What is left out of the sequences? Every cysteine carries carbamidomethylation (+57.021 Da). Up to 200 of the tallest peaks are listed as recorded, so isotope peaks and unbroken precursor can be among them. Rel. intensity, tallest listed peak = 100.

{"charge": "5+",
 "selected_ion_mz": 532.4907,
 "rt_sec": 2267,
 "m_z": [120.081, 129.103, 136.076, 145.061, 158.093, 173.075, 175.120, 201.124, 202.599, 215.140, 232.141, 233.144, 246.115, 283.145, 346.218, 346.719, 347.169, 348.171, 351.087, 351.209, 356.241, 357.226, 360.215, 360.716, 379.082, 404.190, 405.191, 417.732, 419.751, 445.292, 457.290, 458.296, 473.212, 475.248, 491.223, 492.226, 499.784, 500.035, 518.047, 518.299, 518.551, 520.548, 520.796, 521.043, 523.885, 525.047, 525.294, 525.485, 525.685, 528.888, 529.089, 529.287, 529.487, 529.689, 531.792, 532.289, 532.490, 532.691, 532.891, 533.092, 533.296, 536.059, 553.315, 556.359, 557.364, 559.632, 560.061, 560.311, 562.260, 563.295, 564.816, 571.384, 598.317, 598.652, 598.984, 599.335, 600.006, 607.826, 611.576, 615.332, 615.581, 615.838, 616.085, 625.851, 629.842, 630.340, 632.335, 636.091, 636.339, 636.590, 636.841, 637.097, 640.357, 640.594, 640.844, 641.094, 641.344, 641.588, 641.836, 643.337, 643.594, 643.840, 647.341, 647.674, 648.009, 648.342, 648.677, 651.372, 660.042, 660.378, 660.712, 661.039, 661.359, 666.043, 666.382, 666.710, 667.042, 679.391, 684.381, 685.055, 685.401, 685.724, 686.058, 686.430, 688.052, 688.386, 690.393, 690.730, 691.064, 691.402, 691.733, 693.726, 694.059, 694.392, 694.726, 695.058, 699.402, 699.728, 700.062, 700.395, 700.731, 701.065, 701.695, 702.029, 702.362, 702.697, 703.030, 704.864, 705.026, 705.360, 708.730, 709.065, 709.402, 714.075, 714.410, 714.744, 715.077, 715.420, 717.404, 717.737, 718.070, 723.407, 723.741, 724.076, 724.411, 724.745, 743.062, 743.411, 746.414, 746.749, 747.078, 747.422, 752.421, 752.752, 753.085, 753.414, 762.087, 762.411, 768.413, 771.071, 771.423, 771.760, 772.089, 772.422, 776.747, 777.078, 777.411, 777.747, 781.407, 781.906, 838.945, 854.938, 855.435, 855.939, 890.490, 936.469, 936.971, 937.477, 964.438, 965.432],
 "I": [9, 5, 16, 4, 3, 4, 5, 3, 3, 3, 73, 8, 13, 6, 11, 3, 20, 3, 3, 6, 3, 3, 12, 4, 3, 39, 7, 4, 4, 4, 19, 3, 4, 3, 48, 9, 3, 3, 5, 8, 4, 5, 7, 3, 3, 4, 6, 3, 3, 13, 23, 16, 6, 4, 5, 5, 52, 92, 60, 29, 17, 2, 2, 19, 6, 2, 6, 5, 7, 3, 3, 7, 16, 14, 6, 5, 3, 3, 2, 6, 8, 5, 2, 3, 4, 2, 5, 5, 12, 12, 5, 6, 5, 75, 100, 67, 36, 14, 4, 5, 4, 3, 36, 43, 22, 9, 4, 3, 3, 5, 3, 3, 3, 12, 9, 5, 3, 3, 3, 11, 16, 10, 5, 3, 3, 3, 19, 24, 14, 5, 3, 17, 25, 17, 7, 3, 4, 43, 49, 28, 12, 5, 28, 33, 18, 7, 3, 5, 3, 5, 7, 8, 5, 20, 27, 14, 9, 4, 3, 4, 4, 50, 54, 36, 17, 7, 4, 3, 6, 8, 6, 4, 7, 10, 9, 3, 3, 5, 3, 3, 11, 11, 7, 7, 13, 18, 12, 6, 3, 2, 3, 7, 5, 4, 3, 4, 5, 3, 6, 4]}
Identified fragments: [(532.69, "precursor(5+) 13C"), (232.14, "y2"), (532.89, "precursor(5+) 13C2"), (723.74, "b18(3+) 13C"), (532.49, "precursor(5+)"), (723.41, "b18(3+)"), (700.06, "b17(3+) 13C"), (491.22, "y5"), (699.73, "b17(3+)"), (647.67, "y17(3+) 13C"), (404.19, "y4"), (724.08, "b18(3+) 13C2"), (647.34, "y17(3+)"), (702.03, "y18(3+) 13C"), (533.09, "precursor(5+) 13C3"), (701.70, "y18(3+)"), (700.40, "b17(3+) 13C2"), (529.09, "precursor-NH3(5+)"), (648.01, "y17(3+) 13C2"), (347.17, "y3"), (556.36, "b5"), (457.29, "internal TRAK"), (702.36, "y18(3+) 13C2"), (724.41, "b18(3+) 13C3"), (598.32, "y16(3+)"), (136.08, "imm. Y"), (529.29, "precursor-NH3(5+) 13C"), (598.65, "y16(3+) 13C"), (528.89, "precursor-H2O(5+)"), (246.12, "y5(2+)"), (700.73, "b17(3+) 13C3"), (360.22, "b6(2+)"), (666.04, "b16(3+)"), (771.76, "b20(3+) 13C"), (771.42, "b20(3+)"), (752.75, "b19(3+) 13C"), (492.23, "y5 13C"), (120.08, "imm. F"), (666.38, "b16(3+) 13C"), (753.09, "b19(3+) 13C2"), (648.34, "y17(3+) 13C3"), (233.14, "y2 13C"), (702.70, "y18(3+) 13C3"), (752.42, "b19(3+)"), (772.42, "b20(3+) 13C3"), (405.19, "y4 13C"), (772.09, "b20(3+) 13C2"), (562.26, "y6"), (598.98, "y16(3+) 13C2"), (351.21, "b6-H2O(2+)"), (529.49, "precursor-NH3(5+) 13C2"), (557.36, "b5 13C"), (599.34, "b14(3+)"), (175.12, "y1"), (705.36, "y13(2+) 13C"), (704.86, "y13(2+)"), (532.29, "internal FIRD"), (529.69, "precursor-NH3(5+) 13C3"), (360.72, "b6(2+) 13C"), (145.06, "internal SG"), (473.21, "y5-H2O"), (458.30, "internal TRAK 13C"), (158.09, "y1-NH3"), (753.41, "b19(3+) 13C3"), (356.24, "internal RAK"), (201.12, "b2"), (357.23, "b3"), (348.17, "y3 13C"), (625.85, "b10(2+)"), (202.60, "y4(2+)")]
Rank 1: VTRAKYFIRDEFLRISTASGDGR
Conf.: 0.99
Modified residues: none | Molecular formula: C117H188N36O35 | From protein: Guanine nucleotide-binding protein G(s) subunit alpha isoforms short (GNAS, P63092) | Position in protein: 334-356 | Measured neutral mass: 2657.417 Da | Order not fixed by the main ion series: V1-T2, A4-K5, I8-D10, E11-R14, I15-S16

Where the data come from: In terms of species, the sample is from Homo sapiens. Peptides were generated by digestion with trypsin. The method of fragmentation was HCD.